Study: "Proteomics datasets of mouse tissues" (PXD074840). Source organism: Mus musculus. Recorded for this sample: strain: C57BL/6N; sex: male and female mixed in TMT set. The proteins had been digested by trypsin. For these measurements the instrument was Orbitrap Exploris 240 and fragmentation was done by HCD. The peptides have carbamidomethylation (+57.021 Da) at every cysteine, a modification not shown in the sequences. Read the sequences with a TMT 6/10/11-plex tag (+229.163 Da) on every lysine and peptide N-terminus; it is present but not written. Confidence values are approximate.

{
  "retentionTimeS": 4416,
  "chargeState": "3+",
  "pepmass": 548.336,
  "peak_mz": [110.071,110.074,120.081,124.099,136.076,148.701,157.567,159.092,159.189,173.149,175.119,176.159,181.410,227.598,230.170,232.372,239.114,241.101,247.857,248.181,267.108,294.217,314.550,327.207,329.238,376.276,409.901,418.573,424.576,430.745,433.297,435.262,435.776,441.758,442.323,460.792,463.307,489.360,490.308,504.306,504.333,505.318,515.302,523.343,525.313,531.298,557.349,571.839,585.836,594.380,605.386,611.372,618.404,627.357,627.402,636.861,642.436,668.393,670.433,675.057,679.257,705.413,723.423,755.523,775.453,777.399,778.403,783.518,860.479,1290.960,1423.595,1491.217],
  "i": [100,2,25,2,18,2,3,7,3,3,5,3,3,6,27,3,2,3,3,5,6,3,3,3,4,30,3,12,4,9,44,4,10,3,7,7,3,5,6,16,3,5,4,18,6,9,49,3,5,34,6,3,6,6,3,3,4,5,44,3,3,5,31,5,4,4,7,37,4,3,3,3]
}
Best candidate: VLDLLHEAFK
Posterior probability: 99%
PTMs: only the fixed ones | Molecular formula: C72[13C]8H129N15[15N]2O19 | Calculated monoisotopic mass: 1641.9860 Da | Share of listed intensity explained: 62% | Backbone bonds with an ion: 9 of 9
Assignments: 376.276 [y1], 523.343 [y2], 594.380 [y3], 723.423 [y4], 860.479 [y5], 430.745 [y5²⁺], 329.238 [b1], 442.323 [b2], 557.349 [b3], 670.433 [b4], 783.518 [b5], 460.792 [b6²⁺], 525.313 [b7²⁺], 705.413 [y4-H2O], 642.436 [a4], 755.523 [a5], 239.114 [internal HE-CO], 267.108 [internal HE], 110.071 [H immonium], 120.081 [F immonium], 230.170 [tag ion]